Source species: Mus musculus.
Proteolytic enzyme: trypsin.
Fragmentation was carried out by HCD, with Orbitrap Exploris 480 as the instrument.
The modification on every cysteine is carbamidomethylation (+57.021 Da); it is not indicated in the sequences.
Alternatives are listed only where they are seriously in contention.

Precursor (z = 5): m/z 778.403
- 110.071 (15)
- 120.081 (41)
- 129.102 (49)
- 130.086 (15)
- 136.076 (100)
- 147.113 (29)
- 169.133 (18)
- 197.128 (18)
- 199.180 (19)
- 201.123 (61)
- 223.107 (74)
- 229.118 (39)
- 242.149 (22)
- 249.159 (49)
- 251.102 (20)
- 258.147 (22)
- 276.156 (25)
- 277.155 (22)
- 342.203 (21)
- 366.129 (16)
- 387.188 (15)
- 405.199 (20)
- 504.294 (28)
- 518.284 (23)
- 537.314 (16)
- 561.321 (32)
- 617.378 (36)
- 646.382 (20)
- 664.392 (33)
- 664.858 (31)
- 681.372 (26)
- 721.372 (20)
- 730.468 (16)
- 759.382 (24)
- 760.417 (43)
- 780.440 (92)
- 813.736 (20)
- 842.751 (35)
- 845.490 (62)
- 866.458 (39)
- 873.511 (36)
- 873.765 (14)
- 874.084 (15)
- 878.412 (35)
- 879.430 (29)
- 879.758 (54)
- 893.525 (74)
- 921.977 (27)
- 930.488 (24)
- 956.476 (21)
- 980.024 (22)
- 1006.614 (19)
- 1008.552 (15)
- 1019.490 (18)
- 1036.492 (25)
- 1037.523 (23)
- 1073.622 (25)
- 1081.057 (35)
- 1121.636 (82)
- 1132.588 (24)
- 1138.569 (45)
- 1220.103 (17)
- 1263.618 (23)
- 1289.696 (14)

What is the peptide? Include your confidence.
- IYPHGLVLLDLQSYDSDVQGKQETDSLLNKIEEK (very strong)

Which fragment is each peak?
y1: 147.113
y2: 276.156
y3: 405.199
y4: 518.284
y5: 646.382
y6: 760.417
y7: 873.511
y9: 1073.622
y9(2+): 537.314
y11: 1289.696
y15(2+): 866.458
y16(2+): 930.488
y17(2+): 980.024
y19(2+): 1081.057
y20(2+): 1138.569
y20(3+): 759.382
y21(2+): 1220.103
y21(3+): 813.736
y22(2+): 1263.618
y22(3+): 842.751
b2: 277.155
b6: 681.372
b7: 780.440
b8: 893.525
b9: 1006.614
b10: 1121.636
b10(2+): 561.321
y1-H2O: 129.102
y1-NH3: 130.086
y2-H2O: 258.147
y3-H2O: 387.188
y16-NH3(2+): 921.977
b17-H2O(2+): 956.476
a2: 249.159
internal SL: 201.123
internal SY-CO: 223.107
internal LD: 229.118
internal LQ: 242.149
internal SY: 251.102
internal LLD: 342.203
internal SYD: 366.129
internal PHGLV: 504.294
internal PHGLVL: 617.378
imm. H: 110.071
imm. Y: 136.076

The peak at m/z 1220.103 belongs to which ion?
m/z 1220.103: y21(2+), the last 21 residues (YDSDVQGKQETDSLLNKIEEK), charge 2+.

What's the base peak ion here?
The signal at m/z 136.076 corresponds to imm. Y, namely the immonium ion of tyrosine.